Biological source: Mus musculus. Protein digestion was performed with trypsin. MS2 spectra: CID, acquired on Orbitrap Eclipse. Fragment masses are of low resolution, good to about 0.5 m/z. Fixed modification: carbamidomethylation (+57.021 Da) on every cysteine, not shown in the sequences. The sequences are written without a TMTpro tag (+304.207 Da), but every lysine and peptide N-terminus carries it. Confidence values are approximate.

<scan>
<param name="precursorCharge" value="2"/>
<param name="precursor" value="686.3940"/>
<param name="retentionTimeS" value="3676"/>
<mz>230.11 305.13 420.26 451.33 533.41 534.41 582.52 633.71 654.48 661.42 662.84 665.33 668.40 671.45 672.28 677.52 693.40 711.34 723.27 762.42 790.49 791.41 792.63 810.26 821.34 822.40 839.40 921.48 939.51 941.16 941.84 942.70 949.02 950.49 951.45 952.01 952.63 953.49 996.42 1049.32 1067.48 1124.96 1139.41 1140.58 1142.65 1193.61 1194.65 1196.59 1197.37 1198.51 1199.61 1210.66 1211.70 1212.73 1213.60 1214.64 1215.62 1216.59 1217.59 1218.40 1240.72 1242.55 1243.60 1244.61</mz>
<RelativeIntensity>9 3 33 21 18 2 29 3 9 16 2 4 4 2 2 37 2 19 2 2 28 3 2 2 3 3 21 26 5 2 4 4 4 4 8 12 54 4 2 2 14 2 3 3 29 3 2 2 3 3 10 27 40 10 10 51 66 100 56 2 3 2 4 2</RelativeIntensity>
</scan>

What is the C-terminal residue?
K, lysine.

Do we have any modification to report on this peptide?
No, none.

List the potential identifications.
{"DAAVEMK": "95%"}

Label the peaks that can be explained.
952.63 [y6+] | 677.52 [precursor-H2O++] | 420.26 [b1+] | 582.52 [y2+] | 790.49 [b5+] | 921.48 [b6+] | 451.33 [y1+] | 711.34 [y3+] | 661.42 [b4+] | 953.49 [y6+ isotope] | 791.41 [b5+ isotope] | 762.42 [a5+] | 693.40 [y3-H2O+]

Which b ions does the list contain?
b1, b4, b5 and b6.

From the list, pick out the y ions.
y1, y2, y3 and y6.

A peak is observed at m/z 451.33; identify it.
That's y1+ at m/z 451.33, in other words the last residue (K), charge 1+.